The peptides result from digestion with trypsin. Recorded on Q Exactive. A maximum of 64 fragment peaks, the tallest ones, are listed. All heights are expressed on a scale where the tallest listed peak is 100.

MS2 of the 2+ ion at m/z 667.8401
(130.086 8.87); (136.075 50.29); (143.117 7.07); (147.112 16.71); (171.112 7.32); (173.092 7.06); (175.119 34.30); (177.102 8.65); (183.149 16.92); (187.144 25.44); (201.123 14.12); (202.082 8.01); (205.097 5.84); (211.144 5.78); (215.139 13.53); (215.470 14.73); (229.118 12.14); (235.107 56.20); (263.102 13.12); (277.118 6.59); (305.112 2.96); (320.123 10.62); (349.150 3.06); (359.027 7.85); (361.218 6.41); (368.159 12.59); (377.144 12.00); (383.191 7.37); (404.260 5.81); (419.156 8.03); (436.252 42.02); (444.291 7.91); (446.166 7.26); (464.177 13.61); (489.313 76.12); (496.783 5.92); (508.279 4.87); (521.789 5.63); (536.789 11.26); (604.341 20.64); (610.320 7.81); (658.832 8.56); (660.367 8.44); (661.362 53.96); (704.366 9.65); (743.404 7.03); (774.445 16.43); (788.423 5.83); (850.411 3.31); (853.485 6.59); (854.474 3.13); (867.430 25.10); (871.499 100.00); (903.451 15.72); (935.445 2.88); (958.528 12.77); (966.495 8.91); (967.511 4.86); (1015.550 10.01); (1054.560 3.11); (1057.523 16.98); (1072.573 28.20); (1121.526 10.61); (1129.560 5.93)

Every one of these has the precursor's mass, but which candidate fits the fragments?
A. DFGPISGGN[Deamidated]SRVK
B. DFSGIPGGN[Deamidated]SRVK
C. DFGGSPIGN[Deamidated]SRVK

C (DFGGSPIGN[Deamidated]SRVK).

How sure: 0.99
Ion assignments: 147.112 (y1 +K), 489.313 (y4 +SRV), 604.341 (y5 +N[Deamidated]), 661.362 (y6 +G), 774.445 (y7 +I), 871.499 (y8 +P), 436.252 (y8++), 958.528 (y9 +S), 1015.550 (y10 +G), 508.279 (y10++), 1072.573 (y11 +G), 536.789 (y11++), 610.320 (y12++ +F), 263.102 (b2 +DF), 320.123 (b3 +G), 377.144 (b4 +G), 464.177 (b5 +S), 130.086 (y1-NH3), 853.485 (y8-H2O), 854.474 (y8-NH3), 1054.560 (y11-H2O), 446.166 (b5-H2O), 235.107 (a2), 349.150 (a4), 658.832 (parent-H2O++), 143.117 (IG-CO internal), 171.112 (IG internal), 177.102 (FG-CO internal), 183.149 (PI-CO internal), 202.082 (GGS internal), 205.097 (FG internal), 211.144 (PI internal), 383.191 (PIGN[Deamidated] internal)